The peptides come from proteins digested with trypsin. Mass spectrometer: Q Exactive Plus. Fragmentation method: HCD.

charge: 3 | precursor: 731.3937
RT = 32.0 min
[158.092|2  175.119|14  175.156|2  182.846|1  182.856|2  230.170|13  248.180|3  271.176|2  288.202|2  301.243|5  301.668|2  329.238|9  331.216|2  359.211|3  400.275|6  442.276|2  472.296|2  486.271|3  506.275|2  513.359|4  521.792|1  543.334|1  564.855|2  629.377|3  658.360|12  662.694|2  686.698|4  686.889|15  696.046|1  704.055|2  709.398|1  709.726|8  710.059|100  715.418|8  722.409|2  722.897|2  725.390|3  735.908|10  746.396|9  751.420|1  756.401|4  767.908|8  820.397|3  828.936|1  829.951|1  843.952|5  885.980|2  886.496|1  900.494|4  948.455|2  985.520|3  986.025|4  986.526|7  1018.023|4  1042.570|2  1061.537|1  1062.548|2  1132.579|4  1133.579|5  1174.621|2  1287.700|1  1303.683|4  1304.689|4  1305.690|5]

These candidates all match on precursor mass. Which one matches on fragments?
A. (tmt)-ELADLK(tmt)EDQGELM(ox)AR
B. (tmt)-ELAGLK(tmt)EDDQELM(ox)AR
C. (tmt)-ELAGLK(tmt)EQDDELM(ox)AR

A, which is (tmt)-ELADLK(tmt)EDQGELM(ox)AR.

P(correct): 99%
Peaks accounted for: {"158.09": "y1-NH3", "175.12": "y1", "230.17": "cleaved tag", "331.22": "a1", "359.21": "b1", "442.28": "y4-CH4SO", "472.30": "b2", "506.28": "y4", "543.33": "b3", "564.86": "b6++", "629.38": "b7++", "658.36": "b4", "686.89": "b8++", "710.06": "precursor-CH4SO+++", "725.39": "precursor-H2O+++", "735.91": "y11-CH4SO++", "756.40": "y7-CH4SO", "767.91": "y11++", "820.40": "y7", "843.95": "b11++", "900.49": "b12++"}
Another precursor seems to contribute: (tmt)-VALSDGQAAMIR (2+, m/z 730.91): y2 288.20, b2 400.28, b3 513.36, b5 715.42, y7 746.40, y9 948.46, b9 1042.57, y10 1061.54, y11 1132.58